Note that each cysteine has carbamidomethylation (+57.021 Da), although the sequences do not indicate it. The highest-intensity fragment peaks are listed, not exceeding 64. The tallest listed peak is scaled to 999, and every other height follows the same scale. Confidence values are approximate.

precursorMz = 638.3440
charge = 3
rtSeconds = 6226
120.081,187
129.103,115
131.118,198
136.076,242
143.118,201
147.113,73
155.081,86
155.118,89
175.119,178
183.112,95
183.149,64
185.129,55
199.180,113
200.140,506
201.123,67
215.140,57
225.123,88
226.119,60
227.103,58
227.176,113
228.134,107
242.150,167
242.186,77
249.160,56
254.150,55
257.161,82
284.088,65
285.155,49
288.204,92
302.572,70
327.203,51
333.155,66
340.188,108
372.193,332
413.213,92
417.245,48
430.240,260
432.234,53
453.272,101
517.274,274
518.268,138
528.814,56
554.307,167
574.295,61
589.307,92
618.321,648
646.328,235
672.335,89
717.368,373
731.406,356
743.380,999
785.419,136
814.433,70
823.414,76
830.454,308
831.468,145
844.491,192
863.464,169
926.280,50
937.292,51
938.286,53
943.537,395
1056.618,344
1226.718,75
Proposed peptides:
#1 IQGDASDGIILIYHEIR (0.99)
Modified residues: none; Formula: C85H137N23O27; Precursor error: +2.5 ppm; Intensity explained: 25%; Backbone bonds with an ion: 10 of 16; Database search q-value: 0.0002; Stretches of unproven order: I1-Q2, G3-D7, G8-I9
Ion assignments: immonium Y at 136.076, y1 at 175.119, b2-NH3 at 225.123, b2 at 242.150, y2 at 288.204, y3 at 417.245, y8(2+) at 528.814, y4 at 554.307, y5 at 717.368, y6 at 830.454, y7 at 943.537, y8 at 1056.618, y10 at 1226.718

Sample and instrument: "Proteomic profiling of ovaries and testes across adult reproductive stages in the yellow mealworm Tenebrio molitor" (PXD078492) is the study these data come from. The sample originates from Tenebrio molitor. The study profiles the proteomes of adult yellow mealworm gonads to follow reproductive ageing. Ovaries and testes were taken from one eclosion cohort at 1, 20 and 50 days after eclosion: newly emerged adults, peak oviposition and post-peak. Conditions of this sample: material: ovary; time: 1 days post-eclosion. The digesting enzyme was trypsin. Recorded with HCD fragmentation (instrument: Q Exactive HF).